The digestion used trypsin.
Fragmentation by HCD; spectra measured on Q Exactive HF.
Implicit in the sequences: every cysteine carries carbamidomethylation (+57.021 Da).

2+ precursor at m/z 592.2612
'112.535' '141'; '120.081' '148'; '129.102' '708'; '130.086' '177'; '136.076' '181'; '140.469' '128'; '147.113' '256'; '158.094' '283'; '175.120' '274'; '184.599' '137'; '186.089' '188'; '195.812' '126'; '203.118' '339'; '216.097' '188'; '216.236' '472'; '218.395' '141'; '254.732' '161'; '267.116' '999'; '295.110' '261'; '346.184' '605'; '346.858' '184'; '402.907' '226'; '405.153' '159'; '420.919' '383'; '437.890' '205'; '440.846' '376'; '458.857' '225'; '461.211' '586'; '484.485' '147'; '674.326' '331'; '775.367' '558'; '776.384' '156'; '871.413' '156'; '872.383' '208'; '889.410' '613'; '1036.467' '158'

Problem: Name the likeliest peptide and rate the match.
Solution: M[Oxidation]FNTNVDGNR, probability 99%

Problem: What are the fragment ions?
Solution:
- 120.081: F immonium
- 158.094: y1-NH3
- 175.120: y1
- 216.097: int(NT)
- 267.116: a2
- 295.110: b2
- 346.184: y3
- 461.211: y4
- 674.326: y6
- 775.367: y7
- 871.413: y8-H2O
- 872.383: y8-NH3
- 889.410: y8
- 1036.467: y9